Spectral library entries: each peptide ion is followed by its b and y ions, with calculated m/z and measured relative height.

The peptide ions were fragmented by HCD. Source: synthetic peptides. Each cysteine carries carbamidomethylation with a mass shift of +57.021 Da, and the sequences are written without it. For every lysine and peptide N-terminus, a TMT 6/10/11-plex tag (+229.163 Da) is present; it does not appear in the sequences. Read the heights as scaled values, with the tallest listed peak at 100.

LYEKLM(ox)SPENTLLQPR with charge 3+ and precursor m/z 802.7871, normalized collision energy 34
[272.172,60] = y2
[343.254,80] = b1
[496.813,60] = b4^2+
[506.318,20] = b2
[553.355,100] = b5^2+
[626.398,20] = y5
[626.872,60] = b6^2+
[635.360,40] = b3
[670.388,40] = b7^2+
[783.436,20] = b9^2+
[840.458,20] = b10^2+
[841.489,40] = y7
[890.981,20] = b11^2+
[947.523,20] = b12^2+
[1032.553,20] = y15^2+
[1067.584,80] = y9
[1154.616,40] = y10

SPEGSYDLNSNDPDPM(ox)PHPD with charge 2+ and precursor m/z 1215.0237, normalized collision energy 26
[317.202,15] = b1
[465.209,20] = y4
[543.298,10] = b3
[709.297,100] = y6
[921.377,65] = y8
[965.441,20] = b7
[1056.926,5] = y19^2+
[1099.979,30] = b18^2+
[1508.670,55] = b12
[1720.750,30] = b14

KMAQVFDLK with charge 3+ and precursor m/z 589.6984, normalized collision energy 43
[294.218,19] = b1^2+
[359.738,31] = b2^2+
[376.276,47] = y1
[395.257,49] = b3^2+
[459.286,100] = b4^2+
[489.360,71] = y2
[508.820,23] = b5^2+
[582.354,7] = b6^2+
[587.428,14] = b1
[604.387,33] = y3
[639.868,41] = b7^2+
[696.410,2] = b8^2+
[718.469,7] = b2
[751.455,28] = y4
[789.506,12] = b3
[850.524,9] = y5
[917.564,13] = b4
[978.582,4] = y6
[1016.633,4] = b5
[1049.619,4] = y7
[1180.660,4] = y8
[1278.728,5] = b7

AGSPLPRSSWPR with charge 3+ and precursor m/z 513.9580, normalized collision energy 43
[175.119,28] = y1
[272.172,13] = y2
[301.207,6] = b1
[358.229,12] = b2
[443.238,6] = y7^2+
[445.261,100] = b3
[454.779,6] = b7^2+
[458.251,4] = y3
[498.295,2] = b8^2+
[541.811,10] = b9^2+
[542.314,7] = b4
[545.283,6] = y4
[548.307,4] = y9^2+
[591.823,1] = y10^2+
[620.333,6] = y11^2+
[632.315,12] = y5
[634.851,6] = b10^2+
[655.398,14] = b5
[683.377,4] = b11^2+

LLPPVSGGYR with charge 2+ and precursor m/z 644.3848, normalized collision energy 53
[175.119,38] = y1
[343.254,100] = b1
[395.204,4] = y3
[452.225,7] = y4
[456.338,70] = b2
[539.257,9] = y5
[553.391,2] = b3
[638.326,4] = y6
[735.378,7] = y7
[832.431,8] = y8